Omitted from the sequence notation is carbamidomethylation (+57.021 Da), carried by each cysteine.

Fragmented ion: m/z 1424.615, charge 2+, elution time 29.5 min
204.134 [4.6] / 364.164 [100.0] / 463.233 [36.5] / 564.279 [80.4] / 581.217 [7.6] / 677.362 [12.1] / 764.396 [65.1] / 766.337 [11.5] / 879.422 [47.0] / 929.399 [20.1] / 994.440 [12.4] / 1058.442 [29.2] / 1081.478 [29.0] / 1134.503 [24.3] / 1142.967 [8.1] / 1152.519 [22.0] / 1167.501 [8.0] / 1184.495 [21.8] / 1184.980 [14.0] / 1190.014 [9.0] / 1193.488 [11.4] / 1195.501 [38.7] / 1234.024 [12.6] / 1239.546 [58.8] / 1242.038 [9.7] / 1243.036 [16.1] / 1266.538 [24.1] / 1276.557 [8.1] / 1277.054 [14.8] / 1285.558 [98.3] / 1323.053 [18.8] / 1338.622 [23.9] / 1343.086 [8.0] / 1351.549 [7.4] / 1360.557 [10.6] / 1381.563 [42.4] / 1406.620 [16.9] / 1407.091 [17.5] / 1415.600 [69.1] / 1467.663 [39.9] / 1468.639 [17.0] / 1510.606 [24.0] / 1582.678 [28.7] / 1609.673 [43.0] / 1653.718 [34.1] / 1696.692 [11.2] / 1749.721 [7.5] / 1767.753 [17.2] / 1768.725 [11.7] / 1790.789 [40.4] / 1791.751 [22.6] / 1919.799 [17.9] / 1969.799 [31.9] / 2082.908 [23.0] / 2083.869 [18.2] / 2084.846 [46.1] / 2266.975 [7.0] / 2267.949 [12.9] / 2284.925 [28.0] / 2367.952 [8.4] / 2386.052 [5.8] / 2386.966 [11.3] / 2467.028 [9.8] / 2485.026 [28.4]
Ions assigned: [(364.164, "y3+"), (1285.558, "y24++"), (564.279, "y5+"), (1415.600, "parent-H2O++"), (764.396, "y7+"), (1239.546, "y12+"), (879.422, "y8+"), (2084.846, "b19+"), (1609.673, "b14+"), (1381.563, "b12+"), (1790.789, "y17+"), (1467.663, "y14+"), (1195.501, "b10+"), (463.233, "y4+"), (1653.718, "y16+"), (1969.799, "b18+"), (1058.442, "b9+"), (1081.478, "y10+"), (1582.678, "y15+"), (2485.026, "b23+"), (2284.925, "b21+"), (1134.503, "y21++"), (1266.538, "b11+"), (1510.606, "b13+"), (1338.622, "y13+"), (2082.908, "y19+"), (1152.519, "y11+"), (1184.495, "b22-H2O++"), (929.399, "b8+"), (1323.053, "b24++"), (1919.799, "y18+"), (1767.753, "b16+"), (1243.036, "b23++"), (1277.054, "y24-NH3++"), (1184.980, "b22-NH3++"), (2267.949, "b21-NH3+"), (1234.024, "b23-H2O++"), (994.440, "y9+"), (677.362, "y6+"), (766.337, "b7+"), (1193.488, "b22++"), (1696.692, "b15+"), (2467.028, "b23-H2O+"), (1242.038, "y23++"), (1190.014, "y22-NH3++"), (2367.952, "b22-H2O+"), (1142.967, "b21++"), (1276.557, "y24-H2O++"), (1167.501, "a10+"), (1343.086, "y25++"), (581.217, "b5+"), (1749.721, "b16-H2O+"), (1351.549, "b25++"), (204.134, "y2+")]
Best candidate: YDSSQGKYEHADEVSASDDSITVCGK, secure
Modified residues: only the fixed ones; Formula: C117H178N32O49S; Calculated mass: 2847.2141 Da; Intensity explained: 91%; Backbone bonds with an ion: 23 of 25; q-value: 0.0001; Observed mass: 2847.215 Da

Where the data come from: The enzyme used for digestion was trypsin.